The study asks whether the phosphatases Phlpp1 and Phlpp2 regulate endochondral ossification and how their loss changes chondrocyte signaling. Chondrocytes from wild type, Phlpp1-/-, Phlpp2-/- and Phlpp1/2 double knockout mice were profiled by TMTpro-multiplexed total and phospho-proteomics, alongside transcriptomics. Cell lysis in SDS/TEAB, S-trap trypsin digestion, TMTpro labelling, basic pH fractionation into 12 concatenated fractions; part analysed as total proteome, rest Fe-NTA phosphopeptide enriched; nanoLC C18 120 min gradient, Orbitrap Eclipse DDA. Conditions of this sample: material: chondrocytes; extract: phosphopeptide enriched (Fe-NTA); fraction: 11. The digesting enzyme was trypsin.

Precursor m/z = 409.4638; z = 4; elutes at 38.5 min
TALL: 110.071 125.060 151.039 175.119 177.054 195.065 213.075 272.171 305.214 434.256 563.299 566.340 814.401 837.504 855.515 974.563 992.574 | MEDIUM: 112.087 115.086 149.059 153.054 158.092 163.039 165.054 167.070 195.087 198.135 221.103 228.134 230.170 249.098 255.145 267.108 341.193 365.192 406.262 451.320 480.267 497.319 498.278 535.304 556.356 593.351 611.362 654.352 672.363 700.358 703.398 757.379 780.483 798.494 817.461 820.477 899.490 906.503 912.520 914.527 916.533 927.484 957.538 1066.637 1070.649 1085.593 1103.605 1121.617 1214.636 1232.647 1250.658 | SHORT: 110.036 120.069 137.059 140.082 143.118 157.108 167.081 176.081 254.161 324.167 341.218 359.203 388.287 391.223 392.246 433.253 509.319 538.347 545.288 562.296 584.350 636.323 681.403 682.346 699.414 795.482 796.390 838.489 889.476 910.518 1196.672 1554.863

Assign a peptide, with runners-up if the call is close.
(tmtpro)-EEHGGLIRS(ph)PR
Probability correct: 0.99

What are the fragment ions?
immonium H: 110.071
immonium R-NH3: 112.087
y1-H2O: 157.108
y1-NH3: 158.092
y1: 175.119
int HG: 195.087
int GGL: 228.134
int EH-H2O: 249.098
y2-H2O: 254.161
y2-NH3: 255.145
int EH: 267.108
y2: 272.171
whole tag: 305.214
y3-H3PO4: 341.193
int GGLI: 341.218
int HGGL: 365.192
a1: 406.262
b1: 434.256
a2: 535.304
b2-H2O: 545.288
b2: 563.299
a3: 672.363
b3: 700.358
b4: 757.379
y7-H3PO4: 780.483
b5-H2O: 796.390
b5: 814.401
y8-H3PO4: 837.504
a6: 899.490
b6: 927.484
y9-H3PO4: 974.563
y10-H3PO4: 1103.605
b8: 1196.672